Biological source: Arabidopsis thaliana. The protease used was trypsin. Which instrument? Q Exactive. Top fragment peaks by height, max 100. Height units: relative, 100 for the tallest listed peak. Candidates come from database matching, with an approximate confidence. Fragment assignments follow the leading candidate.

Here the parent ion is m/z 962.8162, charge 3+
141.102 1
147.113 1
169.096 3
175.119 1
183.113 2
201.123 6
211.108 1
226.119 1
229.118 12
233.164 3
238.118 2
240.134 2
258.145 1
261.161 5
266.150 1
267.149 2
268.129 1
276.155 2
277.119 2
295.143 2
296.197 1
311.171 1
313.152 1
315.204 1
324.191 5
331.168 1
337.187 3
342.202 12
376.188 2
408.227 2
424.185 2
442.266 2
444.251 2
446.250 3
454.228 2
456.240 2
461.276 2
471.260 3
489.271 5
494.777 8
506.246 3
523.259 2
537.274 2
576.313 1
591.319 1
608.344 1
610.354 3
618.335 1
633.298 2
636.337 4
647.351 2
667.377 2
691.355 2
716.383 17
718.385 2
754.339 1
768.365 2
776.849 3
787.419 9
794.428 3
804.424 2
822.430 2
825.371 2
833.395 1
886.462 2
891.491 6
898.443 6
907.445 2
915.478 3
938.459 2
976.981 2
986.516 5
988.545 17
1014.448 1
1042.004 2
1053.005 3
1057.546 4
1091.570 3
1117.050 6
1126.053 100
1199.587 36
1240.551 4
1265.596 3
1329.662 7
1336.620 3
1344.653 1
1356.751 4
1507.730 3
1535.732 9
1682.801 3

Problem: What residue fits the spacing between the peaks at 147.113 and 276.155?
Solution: Observed difference: 129.042. Matching residue: glutamate (E). Residue mass: 129.043.

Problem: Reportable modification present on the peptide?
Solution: None.

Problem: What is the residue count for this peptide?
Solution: Its length is 26 residues.

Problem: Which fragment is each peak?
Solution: 147.113 -> y1 | 276.155 -> y2 | 506.246 -> y4 | 716.383 -> y6 | 787.419 -> y7 | 915.478 -> y8 | 986.516 -> y9 | 1057.546 -> y10 | 1344.653 -> y13 | 898.443 -> y17^2 | 1042.004 -> y19^2 | 1126.053 -> y21^2 | 1199.587 -> y22^2 | 1329.662 -> y24^2 | 229.118 -> b2 | 342.202 -> b3 | 489.271 -> b4 | 636.337 -> b5 | 804.424 -> b7 | 1091.570 -> b9 | 258.145 -> y2-H2O | 1117.050 -> y21-H2O^2 | 211.108 -> b2-H2O | 324.191 -> b3-H2O | 471.260 -> b4-H2O | 201.123 -> a2 | 461.276 -> a4 | 608.344 -> a5 | 141.102 -> internal PA-CO | 169.096 -> internal PA | 226.119 -> internal PQ | 233.164 -> internal LF-CO | 261.161 -> internal LF | 267.149 -> internal FF-CO | 295.143 -> internal FF | 408.227 -> internal LFF | 456.240 -> internal PAMR

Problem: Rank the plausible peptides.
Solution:
#1 EVLFFPAMRPPQEESAAAQAPLTEEK (99%)

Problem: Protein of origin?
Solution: Lysine--tRNA ligase, cytoplasmic (At3g11710, Q9ZPI1), residues 600 to 625 (not unique: other genes encoding it, 1).